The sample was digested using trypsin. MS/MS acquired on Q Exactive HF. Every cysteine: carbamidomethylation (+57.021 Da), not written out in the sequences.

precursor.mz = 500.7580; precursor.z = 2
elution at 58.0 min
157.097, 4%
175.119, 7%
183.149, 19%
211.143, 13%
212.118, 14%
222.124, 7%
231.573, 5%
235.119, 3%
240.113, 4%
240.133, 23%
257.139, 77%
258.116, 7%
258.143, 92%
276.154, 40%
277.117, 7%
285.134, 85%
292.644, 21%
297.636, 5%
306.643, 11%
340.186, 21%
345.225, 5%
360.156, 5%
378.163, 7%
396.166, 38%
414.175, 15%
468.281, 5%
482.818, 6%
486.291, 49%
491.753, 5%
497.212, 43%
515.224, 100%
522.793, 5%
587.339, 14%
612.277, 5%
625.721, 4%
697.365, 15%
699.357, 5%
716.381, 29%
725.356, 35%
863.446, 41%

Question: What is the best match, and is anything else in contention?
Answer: HFETPIEK 85% or HFETPLEK 10%
These differ only by I and L, which have the same mass.

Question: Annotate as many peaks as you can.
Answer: y2 276.154, y4 486.291, y5 587.339, y6 716.381, y7 863.446, b2 285.134, b3 414.175, b4 515.224, b4++ 258.116, b5 612.277, b5++ 306.643, b6 725.356, y2-H2O 258.143, y4-H2O 468.281, y6-NH3 699.357, b3-H2O 396.166, b4-H2O 497.212, b5-H2O++ 297.636, a2 257.139, a6 697.365, precursor-H2O++ 491.753, int PI-CO 183.149, int PI 211.143, int FE 277.117, int PIE 340.186, int FET-H2O 360.156, int FET 378.163